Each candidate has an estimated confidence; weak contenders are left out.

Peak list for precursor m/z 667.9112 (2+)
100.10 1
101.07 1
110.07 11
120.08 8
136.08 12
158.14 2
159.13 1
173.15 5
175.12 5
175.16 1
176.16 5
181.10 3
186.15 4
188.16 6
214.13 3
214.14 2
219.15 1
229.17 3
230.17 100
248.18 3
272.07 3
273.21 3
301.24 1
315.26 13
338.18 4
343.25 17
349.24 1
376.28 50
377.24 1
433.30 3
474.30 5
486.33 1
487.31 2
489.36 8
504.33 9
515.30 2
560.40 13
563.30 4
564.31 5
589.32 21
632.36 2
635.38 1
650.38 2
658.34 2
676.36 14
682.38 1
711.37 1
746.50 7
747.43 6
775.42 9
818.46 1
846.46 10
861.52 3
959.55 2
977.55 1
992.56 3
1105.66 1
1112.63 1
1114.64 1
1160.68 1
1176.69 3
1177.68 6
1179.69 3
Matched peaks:
m/z 376.28: y1
m/z 489.36: y2
m/z 560.40: y3
m/z 746.50: y5
m/z 861.52: y6
m/z 992.56: y7
m/z 343.25: b1
m/z 474.30: b2
m/z 589.32: b3
m/z 676.36: b4
m/z 775.42: b5
m/z 846.46: b6
m/z 959.55: b7
m/z 658.34: b4-H2O
m/z 315.26: a1
m/z 818.46: a6
m/z 230.17: cleaved tag
Putative IDs: {"[TMT6plex]-LMDSVALK[TMT6plex]": "99%"}
Mods: a TMT 6/10/11-plex tag on the N-terminus and a TMT 6/10/11-plex tag on K8
Formula: C54[13C]8H109N11[15N]2O16S
Theoretical neutral mass: 1333.8045 Da
Explained intensity: 66%
Residues whose order the peaks leave open: none

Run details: organism=Mus musculus. Gastrocnemius or tibialis anterior lysed in SDC, trypsin digested, TMT 10-plex labeled, high-pH fractionated into 12 fractions; nanoLC (EASY-nLC 1000, C18, 90 min gradient) on Q Exactive HF, HCD. Sample conditions: material: skeletal muscle. Cleavage enzyme: trypsin. The peptides were measured on Q Exactive HF.